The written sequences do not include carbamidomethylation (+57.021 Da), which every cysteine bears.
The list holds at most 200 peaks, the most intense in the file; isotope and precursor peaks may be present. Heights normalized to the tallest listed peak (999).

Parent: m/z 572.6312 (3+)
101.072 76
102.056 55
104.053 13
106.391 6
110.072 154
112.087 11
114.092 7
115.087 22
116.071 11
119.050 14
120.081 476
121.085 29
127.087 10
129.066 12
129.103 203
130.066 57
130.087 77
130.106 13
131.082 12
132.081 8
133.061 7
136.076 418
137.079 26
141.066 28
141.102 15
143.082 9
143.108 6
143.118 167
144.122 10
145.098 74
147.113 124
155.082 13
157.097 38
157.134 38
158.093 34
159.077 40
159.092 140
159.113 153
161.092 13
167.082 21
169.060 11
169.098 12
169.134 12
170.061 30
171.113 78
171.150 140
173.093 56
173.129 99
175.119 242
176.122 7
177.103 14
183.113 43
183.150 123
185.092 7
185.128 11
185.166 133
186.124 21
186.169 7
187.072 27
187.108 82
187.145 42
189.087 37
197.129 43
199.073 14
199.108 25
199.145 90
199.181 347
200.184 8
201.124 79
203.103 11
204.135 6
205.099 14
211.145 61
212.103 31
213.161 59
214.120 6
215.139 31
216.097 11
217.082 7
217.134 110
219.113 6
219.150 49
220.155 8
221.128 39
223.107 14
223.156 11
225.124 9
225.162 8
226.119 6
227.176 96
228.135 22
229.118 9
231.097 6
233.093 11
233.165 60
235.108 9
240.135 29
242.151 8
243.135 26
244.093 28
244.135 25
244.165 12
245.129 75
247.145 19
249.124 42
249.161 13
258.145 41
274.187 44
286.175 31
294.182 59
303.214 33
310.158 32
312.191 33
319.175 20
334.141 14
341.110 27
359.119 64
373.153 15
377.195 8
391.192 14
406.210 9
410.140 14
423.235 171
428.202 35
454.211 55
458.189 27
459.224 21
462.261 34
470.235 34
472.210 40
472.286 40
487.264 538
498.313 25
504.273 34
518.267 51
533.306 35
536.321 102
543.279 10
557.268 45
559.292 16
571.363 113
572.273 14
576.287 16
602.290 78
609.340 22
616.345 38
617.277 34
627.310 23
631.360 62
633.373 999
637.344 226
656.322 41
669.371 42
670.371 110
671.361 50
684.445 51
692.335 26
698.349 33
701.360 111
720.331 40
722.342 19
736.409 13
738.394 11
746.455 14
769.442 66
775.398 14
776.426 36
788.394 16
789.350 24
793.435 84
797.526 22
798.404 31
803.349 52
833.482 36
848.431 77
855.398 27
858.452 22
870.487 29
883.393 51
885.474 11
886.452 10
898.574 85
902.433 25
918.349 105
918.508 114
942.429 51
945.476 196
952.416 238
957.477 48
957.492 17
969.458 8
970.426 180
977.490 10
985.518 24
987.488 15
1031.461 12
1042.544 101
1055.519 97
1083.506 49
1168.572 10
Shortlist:
1. GLDRDYYSLPITFR (almost certain, 99%)
Modified residues: none
Molecular formula: C79H118N20O23
Theoretical neutral mass: 1714.8679 Da
Error: +2.3 ppm
Explained intensity: 33%
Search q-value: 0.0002
Species: Trypanosoma brucei
Stretches of unproven order: G1-L2, D3-D5, T12-F13
Assignments:
- y5, 633.373
- F immonium, 120.081
- Y immonium, 136.076
- y1, 175.119
- b8-H2O, 952.416
- b8, 970.426
- y3, 423.235
- a2, 143.118
- y4, 536.321
- a9, 1055.519
- b2, 171.113
- internal PIT-H2O, 294.182
- a8, 942.429
- b7, 883.393
- b9, 1083.506
- b5, 557.268
- a3, 258.145
- b6, 720.331
- y5-NH3, 616.345
- y7, 833.482
- y1-NH3, 158.093
- internal PIT, 312.191
- F immonium+i, 121.085
- a7, 855.398
- a6, 692.335
- Y immonium+i, 137.079
- y6, 746.455
- R-NH3 immonium, 112.087
- a2+i, 144.122
- y3-NH3, 406.210
- y1+i, 176.122

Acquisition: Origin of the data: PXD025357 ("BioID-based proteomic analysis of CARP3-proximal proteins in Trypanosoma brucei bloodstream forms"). Sample: Trypanosoma brucei. Sample details: material: cells; time: bloodstream form. The proteins were cleaved with trypsin. What were the spectra measured on? Q Exactive. Multiply charged fragments may be listed at their singly charged m/z, since the data were charge-deconvoluted.